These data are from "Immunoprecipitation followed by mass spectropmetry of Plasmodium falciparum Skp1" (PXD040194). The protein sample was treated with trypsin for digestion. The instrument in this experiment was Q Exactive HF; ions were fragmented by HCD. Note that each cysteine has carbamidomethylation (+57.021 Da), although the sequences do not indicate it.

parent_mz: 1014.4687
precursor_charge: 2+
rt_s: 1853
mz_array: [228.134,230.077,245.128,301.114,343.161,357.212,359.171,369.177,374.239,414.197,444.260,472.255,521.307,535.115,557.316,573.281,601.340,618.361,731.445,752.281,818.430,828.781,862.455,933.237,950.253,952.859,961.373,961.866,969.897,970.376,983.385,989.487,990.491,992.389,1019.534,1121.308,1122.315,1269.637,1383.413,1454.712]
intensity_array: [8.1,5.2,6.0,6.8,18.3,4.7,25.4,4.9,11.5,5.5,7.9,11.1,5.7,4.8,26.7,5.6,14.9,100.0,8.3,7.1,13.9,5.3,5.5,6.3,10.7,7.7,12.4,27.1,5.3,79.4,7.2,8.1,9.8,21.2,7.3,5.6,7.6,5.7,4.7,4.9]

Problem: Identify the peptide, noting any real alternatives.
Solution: LNDACANSYCQIPFNLK
Probability: 0.99

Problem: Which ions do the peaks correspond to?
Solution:
374.239 → y3
521.307 → y4
618.361 → y5
731.445 → y6
1019.534 → y8
1269.637 → y10
1454.712 → y12
228.134 → b2
343.161 → b3
414.197 → b4
357.212 → y3-17
601.340 → y5-17
301.114 → internal NDA
359.171 → internal PFN
472.255 → internal IPFN